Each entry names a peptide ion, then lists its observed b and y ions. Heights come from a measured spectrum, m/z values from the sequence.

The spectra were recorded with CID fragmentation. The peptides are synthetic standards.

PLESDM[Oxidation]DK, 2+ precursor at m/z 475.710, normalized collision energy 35
147.113 (43) y1
211.144 (249) b2
262.140 (55) y2
306.121 (8) y5^2+
340.187 (132) b3
409.175 (179) y3
427.184 (110) y7^2+
427.219 (110) b4
524.202 (85) y4
542.246 (101) b5
611.234 (292) y5
689.281 (44) b6
740.277 (999) y6
804.308 (77) b7
853.361 (262) y7

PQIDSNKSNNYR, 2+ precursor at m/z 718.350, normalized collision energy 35
226.119 (337) b2
338.182 (88) y2
339.203 (208) b3
391.201 (12) y6^2+
392.203 (3) b7^2+
448.223 (10) y7^2+
452.225 (52) y3
454.230 (378) b4
491.739 (67) y8^2+
541.262 (77) b5
549.252 (58) y9^2+
549.762 (58) b10^2+
566.268 (167) y4
605.794 (587) y10^2+
631.294 (16) b11^2+
653.300 (836) y5
655.305 (119) b6
669.823 (353) y11^2+
781.395 (281) y6
783.400 (207) b7
870.432 (29) b8
895.438 (245) y7
982.470 (999) y8
984.474 (75) b9
1097.497 (795) y9
1098.517 (326) b10
1210.581 (875) y10
1261.581 (82) b11
1338.640 (19) y11

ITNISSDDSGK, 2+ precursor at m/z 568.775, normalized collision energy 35
204.134 (6) y2
215.139 (101) b2
261.114 (1) y5^2+
291.166 (32) y3
329.182 (160) b3
348.146 (2) y7^2+
404.688 (8) y8^2+
406.193 (36) y4
442.266 (242) b4
461.709 (61) y9^2+
512.233 (115) y10^2+
521.220 (64) y5
529.298 (102) b5
608.252 (290) y6
616.330 (19) b6
695.284 (999) y7
731.357 (22) b7
808.368 (196) y8
846.384 (29) b8
922.411 (530) y9
933.416 (10) b9
990.437 (9) b10
1023.459 (73) y10

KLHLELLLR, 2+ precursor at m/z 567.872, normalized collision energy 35
175.119 (26) y1
242.186 (35) b2
257.689 (1) y4^2+
288.203 (51) y2
311.190 (2) b5^2+
322.211 (3) y5^2+
379.245 (51) b3
401.287 (41) y3
424.274 (8) b7^2+
447.282 (999) y7^2+
480.816 (25) b8^2+
492.329 (56) b4
503.824 (315) y8^2+
514.371 (115) y4
621.372 (37) b5
643.414 (252) y5
734.456 (20) b6
756.498 (367) y6
847.540 (45) b7
893.557 (268) y7
960.624 (56) b8
1006.641 (98) y8

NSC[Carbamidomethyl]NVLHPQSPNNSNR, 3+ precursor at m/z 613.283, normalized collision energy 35
175.119 (2) y1
202.082 (54) b2
289.162 (4) y2
351.170 (53) y6^2+
362.113 (45) b3
376.194 (8) y3
394.686 (19) y7^2+
413.187 (14) b7^2+
476.156 (24) b4
490.237 (16) y4
507.242 (321) y9^2+
525.743 (28) b9^2+
569.259 (79) b10^2+
575.224 (215) b5
575.771 (417) y10^2+
604.280 (336) y5
617.785 (1) b11^2+
632.313 (268) y11^2+
674.807 (5) b12^2+
681.847 (184) y12^2+
688.308 (26) b6
701.333 (59) y6
731.828 (19) b13^2+
738.869 (592) y13^2+
775.344 (2) b14^2+
788.365 (65) y7
818.884 (999) y14^2+
825.367 (61) b7
832.366 (10) b15^2+
862.400 (78) y15^2+
916.423 (8) y8
922.420 (1) b8
1013.476 (104) y9
1050.479 (3) b9
1137.511 (5) b10
1150.535 (1) y10

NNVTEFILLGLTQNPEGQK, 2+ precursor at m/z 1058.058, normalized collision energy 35
328.162 (6) b3
332.193 (35) y3
429.209 (12) b4
461.235 (19) y4
536.275 (5) y10^2+
558.252 (333) b5
558.288 (333) y5
592.817 (4) y11^2+
672.331 (410) y6
705.320 (42) b6
779.435 (1) y14^2+
800.390 (301) y7
818.404 (102) b7
894.481 (14) y16^2+
901.437 (543) y8
931.488 (183) b8
944.015 (16) y17^2+
1001.036 (20) y18^2+
1014.521 (223) y9
1044.572 (464) b9
1071.543 (999) y10
1101.594 (227) b10
1184.627 (281) y11
1214.678 (306) b11
1297.711 (341) y12
1315.726 (184) b12
1410.795 (46) y13
1443.784 (173) b13
1557.827 (344) b14
1557.864 (344) y14
1686.906 (9) y15
1783.922 (45) b16
1787.954 (15) y16
1840.944 (22) b17
1969.003 (44) b18

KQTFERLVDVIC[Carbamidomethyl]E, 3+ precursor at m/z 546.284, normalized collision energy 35
179.608 (1) b3^2+
253.142 (3) b4^2+
257.161 (3) b2
308.091 (537) y2
317.663 (1) b5^2+
358.208 (3) b3
395.714 (4) b6^2+
421.175 (79) y3
452.256 (8) b7^2+
501.790 (61) b8^2+
502.266 (48) y8^2+
505.277 (8) b4
520.244 (28) y4
566.787 (4) y9^2+
608.838 (257) b10^2+
634.320 (1) b5
635.271 (32) y5
640.321 (4) y10^2+
665.380 (999) b11^2+
734.339 (7) y6
745.395 (820) b12^2+
754.874 (12) y12^2+
790.421 (3) b6
847.423 (7) y7
903.505 (1) b7
1002.573 (2) b8
1003.524 (1) y8
1117.600 (1) b9
1216.668 (1) b10
1329.753 (1) b11

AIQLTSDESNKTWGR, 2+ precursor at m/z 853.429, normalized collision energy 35
313.187 (233) b3
418.220 (212) y3
426.271 (91) b4
489.244 (26) y8^2+
519.267 (462) y4
527.319 (111) b5
546.757 (10) y9^2+
590.273 (42) y10^2+
594.299 (30) b11^2+
614.351 (27) b6
640.797 (121) y11^2+
647.362 (137) y5
697.339 (290) y12^2+
729.378 (57) b7
761.368 (860) y13^2+
761.405 (860) y6
766.373 (39) b14^2+
817.910 (63) y14^2+
848.437 (133) y7
858.420 (68) b8
945.452 (45) b9
977.480 (545) y8
1059.495 (25) b10
1092.507 (397) y9
1179.539 (999) y10
1187.590 (72) b11
1280.587 (935) y11
1288.638 (144) b12
1393.671 (296) y12
1474.717 (57) b13
1521.729 (46) y13
1531.739 (33) b14

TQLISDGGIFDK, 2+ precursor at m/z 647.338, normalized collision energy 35
230.114 (412) b2
262.140 (41) y2
343.198 (475) b3
376.185 (1) y7^2+
409.208 (140) y3
419.701 (1) y8^2+
456.282 (225) b4
476.243 (1) y9^2+
522.292 (22) y4
532.785 (19) y10^2+
543.314 (43) b5
579.314 (45) y5
596.814 (28) y11^2+
636.335 (143) y6
658.341 (30) b6
715.362 (15) b7
751.362 (171) y7
772.384 (14) b8
838.394 (999) y8
885.468 (88) b9
951.478 (680) y9
1032.536 (43) b10
1064.562 (930) y10
1147.563 (40) b11
1192.621 (1) y11